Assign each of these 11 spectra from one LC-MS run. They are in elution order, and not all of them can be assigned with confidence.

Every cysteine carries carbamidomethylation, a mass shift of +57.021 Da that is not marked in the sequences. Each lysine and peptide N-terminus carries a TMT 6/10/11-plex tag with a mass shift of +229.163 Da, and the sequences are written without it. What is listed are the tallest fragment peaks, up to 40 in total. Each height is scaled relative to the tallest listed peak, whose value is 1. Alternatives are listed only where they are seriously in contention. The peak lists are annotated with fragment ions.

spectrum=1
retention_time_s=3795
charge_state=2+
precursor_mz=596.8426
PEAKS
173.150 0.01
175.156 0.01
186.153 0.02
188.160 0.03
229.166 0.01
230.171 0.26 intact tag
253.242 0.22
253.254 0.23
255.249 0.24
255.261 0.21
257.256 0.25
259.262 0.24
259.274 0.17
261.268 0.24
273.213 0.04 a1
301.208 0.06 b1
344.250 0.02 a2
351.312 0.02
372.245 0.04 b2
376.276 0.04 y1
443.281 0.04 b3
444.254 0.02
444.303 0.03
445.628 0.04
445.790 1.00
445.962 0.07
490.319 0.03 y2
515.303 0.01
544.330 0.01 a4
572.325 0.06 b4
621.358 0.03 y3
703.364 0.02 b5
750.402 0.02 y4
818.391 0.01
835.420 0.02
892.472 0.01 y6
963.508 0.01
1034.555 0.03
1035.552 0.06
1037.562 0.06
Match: AAAEMNK
Probability: 90%
Molecular formula: C45[13C]8H91N11[15N]2O15S
Theoretical neutral mass: 1191.6687 Da
Residues whose order the peaks leave open: none

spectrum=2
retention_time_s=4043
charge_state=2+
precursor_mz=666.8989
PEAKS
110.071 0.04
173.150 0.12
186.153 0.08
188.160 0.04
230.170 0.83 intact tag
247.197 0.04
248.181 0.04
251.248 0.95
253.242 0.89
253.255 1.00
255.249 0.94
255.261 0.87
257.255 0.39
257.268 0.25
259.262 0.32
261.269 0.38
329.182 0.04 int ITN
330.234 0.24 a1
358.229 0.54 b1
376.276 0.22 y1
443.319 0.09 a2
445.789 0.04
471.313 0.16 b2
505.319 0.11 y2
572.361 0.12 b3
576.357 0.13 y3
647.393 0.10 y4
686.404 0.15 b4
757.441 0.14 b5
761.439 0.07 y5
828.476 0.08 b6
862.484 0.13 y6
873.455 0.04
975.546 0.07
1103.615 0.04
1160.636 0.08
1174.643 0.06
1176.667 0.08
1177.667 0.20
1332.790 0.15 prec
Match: QITNAAEK
Probability: 99%
Molecular formula: C52[13C]8H103N13[15N]2O18
Theoretical neutral mass: 1331.7815 Da
Residues whose order the peaks leave open: none

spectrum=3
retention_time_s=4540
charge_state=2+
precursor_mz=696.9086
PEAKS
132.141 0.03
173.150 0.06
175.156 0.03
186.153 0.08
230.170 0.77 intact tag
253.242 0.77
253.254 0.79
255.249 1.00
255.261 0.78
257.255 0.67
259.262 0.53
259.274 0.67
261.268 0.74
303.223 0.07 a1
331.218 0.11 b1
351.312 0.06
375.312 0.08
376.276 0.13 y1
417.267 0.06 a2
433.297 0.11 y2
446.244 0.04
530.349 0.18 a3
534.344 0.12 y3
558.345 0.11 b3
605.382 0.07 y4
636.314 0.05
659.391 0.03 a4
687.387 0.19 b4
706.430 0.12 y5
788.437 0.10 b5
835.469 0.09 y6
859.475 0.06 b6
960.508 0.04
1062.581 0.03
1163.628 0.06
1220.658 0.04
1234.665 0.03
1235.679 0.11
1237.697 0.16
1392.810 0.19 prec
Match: TNIETATGK
Probability: 99%
Molecular formula: C54[13C]8H107N13[15N]2O20
Theoretical neutral mass: 1391.8026 Da
Residues whose order the peaks leave open: N2-I3

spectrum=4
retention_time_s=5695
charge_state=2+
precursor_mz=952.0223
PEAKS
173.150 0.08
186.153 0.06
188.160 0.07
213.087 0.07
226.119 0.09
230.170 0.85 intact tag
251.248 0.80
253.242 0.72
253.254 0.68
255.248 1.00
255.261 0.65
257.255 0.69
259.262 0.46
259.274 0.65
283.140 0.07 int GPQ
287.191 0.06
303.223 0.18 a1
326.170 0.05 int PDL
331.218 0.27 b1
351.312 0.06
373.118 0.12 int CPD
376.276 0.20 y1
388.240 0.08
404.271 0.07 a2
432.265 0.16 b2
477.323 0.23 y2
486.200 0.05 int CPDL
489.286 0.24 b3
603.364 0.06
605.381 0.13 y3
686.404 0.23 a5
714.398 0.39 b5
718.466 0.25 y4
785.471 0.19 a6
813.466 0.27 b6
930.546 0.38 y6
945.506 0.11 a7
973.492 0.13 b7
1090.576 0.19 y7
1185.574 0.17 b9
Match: TTGPQVCPDLQTK
Probability: 99%
Molecular formula: C76[13C]8H141N19[15N]2O26S
Theoretical neutral mass: 1902.0286 Da
Residues whose order the peaks leave open: P4-Q5, P8-D9

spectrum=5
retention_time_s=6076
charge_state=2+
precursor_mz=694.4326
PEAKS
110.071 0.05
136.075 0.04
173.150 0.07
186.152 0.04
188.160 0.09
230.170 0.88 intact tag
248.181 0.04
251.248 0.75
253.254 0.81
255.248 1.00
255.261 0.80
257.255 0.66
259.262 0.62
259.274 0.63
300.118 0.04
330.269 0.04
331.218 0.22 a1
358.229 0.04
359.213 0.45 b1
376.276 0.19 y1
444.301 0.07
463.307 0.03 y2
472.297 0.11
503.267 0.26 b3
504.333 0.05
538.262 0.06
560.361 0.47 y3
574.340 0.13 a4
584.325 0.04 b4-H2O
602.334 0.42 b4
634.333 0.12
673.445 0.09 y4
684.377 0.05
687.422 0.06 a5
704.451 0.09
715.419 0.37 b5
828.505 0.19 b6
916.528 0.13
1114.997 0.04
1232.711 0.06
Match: EGSVIIPSK
Probability: 99%
Molecular formula: C57[13C]8H112N12[15N]2O18
Theoretical neutral mass: 1386.8488 Da
Residues whose order the peaks leave open: G2-S3

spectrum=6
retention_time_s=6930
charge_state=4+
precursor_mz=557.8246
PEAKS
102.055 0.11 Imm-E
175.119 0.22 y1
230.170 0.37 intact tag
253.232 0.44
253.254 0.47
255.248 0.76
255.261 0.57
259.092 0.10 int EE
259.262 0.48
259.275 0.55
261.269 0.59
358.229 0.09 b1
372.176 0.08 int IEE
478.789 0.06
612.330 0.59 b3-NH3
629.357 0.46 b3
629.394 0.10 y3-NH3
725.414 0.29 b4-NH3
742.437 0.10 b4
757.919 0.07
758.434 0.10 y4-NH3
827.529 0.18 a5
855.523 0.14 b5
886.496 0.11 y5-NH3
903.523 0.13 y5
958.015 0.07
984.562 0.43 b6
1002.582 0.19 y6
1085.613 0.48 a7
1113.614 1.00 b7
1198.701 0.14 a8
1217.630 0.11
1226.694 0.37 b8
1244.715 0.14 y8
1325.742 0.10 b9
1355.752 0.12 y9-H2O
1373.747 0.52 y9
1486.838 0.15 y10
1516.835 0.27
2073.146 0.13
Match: QRDLIEELVQENKR
Probability: 99%
Molecular formula: C90[13C]8H168N26[15N]2O30
Theoretical neutral mass: 2227.2690 Da
Residues whose order the peaks leave open: R2-D3, Q10-K13

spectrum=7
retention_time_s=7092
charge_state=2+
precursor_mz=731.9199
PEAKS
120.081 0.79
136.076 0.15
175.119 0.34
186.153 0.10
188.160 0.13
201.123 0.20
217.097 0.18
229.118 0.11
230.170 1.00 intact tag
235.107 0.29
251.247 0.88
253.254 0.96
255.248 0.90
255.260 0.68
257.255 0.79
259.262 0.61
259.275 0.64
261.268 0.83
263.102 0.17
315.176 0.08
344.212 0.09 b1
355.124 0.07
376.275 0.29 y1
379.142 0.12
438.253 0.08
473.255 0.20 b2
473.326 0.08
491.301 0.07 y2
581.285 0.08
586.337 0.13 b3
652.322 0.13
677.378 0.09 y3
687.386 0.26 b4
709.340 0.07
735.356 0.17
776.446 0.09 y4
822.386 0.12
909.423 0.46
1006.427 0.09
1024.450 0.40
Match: NELTVWDK
Probability: 90%
Molecular formula: C61[13C]8H109N13[15N]2O19
Theoretical neutral mass: 1461.8233 Da
Residues whose order the peaks leave open: none

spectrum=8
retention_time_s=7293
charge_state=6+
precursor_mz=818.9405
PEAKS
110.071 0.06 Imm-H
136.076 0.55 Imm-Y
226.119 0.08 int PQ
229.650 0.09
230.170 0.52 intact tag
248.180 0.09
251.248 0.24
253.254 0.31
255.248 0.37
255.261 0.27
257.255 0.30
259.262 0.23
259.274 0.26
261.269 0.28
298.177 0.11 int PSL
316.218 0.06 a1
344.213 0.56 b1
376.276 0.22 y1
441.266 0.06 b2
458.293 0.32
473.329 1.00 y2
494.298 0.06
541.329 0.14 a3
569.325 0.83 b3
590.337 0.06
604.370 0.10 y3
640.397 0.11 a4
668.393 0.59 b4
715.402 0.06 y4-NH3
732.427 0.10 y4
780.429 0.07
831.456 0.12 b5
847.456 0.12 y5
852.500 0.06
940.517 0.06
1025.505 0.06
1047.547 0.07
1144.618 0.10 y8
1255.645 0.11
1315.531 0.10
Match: NPQVYTNGLQADVHDKPDQLEKPLTM[Oxidation]QPSLDQMPK
Probability: 90%
Molecular formula: C204[13C]16H355N51[15N]4O66S2
Theoretical neutral mass: 4907.5973 Da
Residues whose order the peaks leave open: T6-Q27, P28-L30

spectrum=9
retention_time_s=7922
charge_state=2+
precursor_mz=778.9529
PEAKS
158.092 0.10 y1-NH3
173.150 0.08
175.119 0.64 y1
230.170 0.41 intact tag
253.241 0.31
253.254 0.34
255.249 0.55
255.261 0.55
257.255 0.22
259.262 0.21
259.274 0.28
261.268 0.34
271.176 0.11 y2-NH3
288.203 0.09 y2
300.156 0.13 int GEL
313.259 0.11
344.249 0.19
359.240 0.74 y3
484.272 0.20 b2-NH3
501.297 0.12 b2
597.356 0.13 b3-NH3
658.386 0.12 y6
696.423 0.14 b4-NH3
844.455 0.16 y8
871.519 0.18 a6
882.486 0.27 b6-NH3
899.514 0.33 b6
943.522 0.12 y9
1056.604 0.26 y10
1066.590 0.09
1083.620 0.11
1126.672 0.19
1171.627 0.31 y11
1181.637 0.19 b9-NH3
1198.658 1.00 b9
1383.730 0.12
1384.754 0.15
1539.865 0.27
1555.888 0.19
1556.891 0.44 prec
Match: RDIVGELADAIR
Probability: 65%
Alternative assignments: RDLVGELADAIR, probability 30%

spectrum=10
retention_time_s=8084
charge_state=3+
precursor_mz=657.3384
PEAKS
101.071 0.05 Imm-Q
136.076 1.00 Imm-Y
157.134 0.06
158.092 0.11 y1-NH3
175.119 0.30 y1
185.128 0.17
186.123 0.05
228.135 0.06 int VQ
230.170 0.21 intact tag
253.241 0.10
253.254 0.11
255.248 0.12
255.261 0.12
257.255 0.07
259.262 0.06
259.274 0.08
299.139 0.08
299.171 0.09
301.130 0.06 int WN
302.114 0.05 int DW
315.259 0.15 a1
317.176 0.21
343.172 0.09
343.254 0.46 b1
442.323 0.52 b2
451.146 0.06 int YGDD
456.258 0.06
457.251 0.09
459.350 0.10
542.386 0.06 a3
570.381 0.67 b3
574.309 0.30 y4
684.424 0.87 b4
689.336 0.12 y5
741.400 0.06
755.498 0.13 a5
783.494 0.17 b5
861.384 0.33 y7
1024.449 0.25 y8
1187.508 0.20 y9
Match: IVQNVYYGDDWNVR
Probability: 99%
Molecular formula: C87[13C]4H133N22[15N]O26
Theoretical neutral mass: 1968.9897 Da
Residues whose order the peaks leave open: G8-D9, W11-V13

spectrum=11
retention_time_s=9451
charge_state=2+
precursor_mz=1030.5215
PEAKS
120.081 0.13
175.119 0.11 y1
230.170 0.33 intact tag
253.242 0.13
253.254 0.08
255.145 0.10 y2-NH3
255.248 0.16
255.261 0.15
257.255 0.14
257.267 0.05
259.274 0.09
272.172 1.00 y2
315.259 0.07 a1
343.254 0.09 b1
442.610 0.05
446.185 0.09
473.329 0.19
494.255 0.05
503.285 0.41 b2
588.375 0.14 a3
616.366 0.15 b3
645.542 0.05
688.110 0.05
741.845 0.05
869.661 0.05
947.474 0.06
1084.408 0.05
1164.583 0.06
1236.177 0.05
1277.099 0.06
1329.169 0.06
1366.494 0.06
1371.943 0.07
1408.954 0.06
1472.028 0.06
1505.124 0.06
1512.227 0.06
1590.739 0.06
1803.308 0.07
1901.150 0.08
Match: LCIPTIGIVDSDCDPR
Probability: 90%
Molecular formula: C84[13C]4H147N22[15N]O29S2
Theoretical neutral mass: 2059.0281 Da
Residues whose order the peaks leave open: P4-D14

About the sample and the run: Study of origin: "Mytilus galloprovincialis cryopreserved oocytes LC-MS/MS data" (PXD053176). Sample origin: Mytilus galloprovincialis. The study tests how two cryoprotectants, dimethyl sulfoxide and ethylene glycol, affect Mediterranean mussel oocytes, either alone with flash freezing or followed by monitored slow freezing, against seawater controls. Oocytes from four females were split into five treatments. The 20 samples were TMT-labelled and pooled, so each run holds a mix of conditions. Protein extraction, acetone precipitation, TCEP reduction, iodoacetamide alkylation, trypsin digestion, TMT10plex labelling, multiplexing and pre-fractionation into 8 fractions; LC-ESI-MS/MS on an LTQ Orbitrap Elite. Sample details: material: oocytes; multiplexed conditions: seawater control, DMSO 1.5 M, ethylene glycol 1.5 M, each cryoprotectant with flash freezing or monitored slow freezing; fraction: 4. Proteins were subjected to digestion with trypsin. The experiment used LTQ Orbitrap Elite as its mass spectrometer.